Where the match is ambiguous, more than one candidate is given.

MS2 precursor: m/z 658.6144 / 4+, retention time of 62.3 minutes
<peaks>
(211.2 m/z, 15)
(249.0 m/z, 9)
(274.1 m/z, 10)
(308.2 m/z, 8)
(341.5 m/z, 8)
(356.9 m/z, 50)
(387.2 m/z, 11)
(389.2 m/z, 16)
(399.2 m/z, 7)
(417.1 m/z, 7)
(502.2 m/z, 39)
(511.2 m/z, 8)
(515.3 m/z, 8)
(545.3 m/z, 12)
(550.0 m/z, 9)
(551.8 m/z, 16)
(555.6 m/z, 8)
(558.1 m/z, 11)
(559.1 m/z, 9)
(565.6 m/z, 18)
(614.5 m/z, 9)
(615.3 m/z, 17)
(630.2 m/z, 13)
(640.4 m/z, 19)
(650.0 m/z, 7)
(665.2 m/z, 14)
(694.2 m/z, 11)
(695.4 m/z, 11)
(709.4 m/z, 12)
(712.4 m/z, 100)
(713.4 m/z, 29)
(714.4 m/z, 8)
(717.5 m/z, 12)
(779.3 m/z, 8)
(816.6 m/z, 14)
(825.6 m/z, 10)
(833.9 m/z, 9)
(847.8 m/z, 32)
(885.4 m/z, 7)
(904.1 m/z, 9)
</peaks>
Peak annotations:
712.4 y6
356.9 y6²⁺
502.2 y4
847.8 b16²⁺
713.4 y6+i
615.3 y5
389.2 y3
665.2 b6
694.2 b13²⁺
825.6 y7
249.0 a2
904.1 b17²⁺
308.2 y5²⁺
779.3 b15²⁺
885.4 y16²⁺
Leading candidate: LYS(-h2o)GFDPTADSLHIGHLLPILTLR (15%); or LYSGFD(-h2o)PTADSLHIGHLLPILTLR (10%); or LYSGFDPT(-h2o)ADSLHIGHLLPILTLR (5%)

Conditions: The biological material was derived from Bacillus subtilis subsp. subtilis NCIB 3610 = ATCC 6051 = DSM 10. Recorded for this sample: strain: NCIB 3610; material: pellicle biofilm cells; time: 28 h. Enzyme: trypsin. The fragmentation method was HCD. Fragment tolerance: 0.5 m/z.